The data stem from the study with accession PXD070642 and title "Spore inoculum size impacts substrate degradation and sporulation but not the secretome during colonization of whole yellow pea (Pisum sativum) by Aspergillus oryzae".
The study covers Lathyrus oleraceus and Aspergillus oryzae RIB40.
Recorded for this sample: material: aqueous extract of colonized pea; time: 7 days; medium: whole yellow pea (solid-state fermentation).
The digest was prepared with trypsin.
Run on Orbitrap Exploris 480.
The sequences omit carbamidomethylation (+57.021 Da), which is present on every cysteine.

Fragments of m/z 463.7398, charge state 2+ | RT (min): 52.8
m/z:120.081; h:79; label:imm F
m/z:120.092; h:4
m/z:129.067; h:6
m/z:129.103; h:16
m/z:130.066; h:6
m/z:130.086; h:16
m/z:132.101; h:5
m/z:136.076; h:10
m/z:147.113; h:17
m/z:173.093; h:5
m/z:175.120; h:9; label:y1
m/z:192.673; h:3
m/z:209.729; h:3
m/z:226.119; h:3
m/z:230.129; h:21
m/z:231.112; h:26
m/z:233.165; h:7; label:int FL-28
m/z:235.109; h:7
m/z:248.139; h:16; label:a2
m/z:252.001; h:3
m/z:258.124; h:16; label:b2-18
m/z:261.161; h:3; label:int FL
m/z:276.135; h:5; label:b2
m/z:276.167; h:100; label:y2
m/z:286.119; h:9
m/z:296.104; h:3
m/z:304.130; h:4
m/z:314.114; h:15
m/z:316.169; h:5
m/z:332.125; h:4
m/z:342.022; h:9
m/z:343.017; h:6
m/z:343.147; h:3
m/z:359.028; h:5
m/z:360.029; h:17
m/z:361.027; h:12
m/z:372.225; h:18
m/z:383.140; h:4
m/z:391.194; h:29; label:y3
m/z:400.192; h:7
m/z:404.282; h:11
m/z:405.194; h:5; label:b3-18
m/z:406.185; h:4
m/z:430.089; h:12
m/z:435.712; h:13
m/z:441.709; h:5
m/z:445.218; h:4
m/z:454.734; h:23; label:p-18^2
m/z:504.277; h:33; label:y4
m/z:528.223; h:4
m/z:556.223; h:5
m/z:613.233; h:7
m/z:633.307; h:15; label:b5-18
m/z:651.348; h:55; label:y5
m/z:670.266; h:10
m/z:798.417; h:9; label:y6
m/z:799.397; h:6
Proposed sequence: QFFLDTR
Assignment confidence: near certain
Monoisotopic mass: 925.4658 Da; Mass error: -0.8 ppm; Share of listed intensity explained: 54%; Cleavages seen: 6 of 6; From protein: DNA, SC102 (AO090102000327, Q2UAM5); Residues: 158-164; Species: Aspergillus oryzae; Precursor neutral mass: 925.465 Da; Order not shown by the fragments: none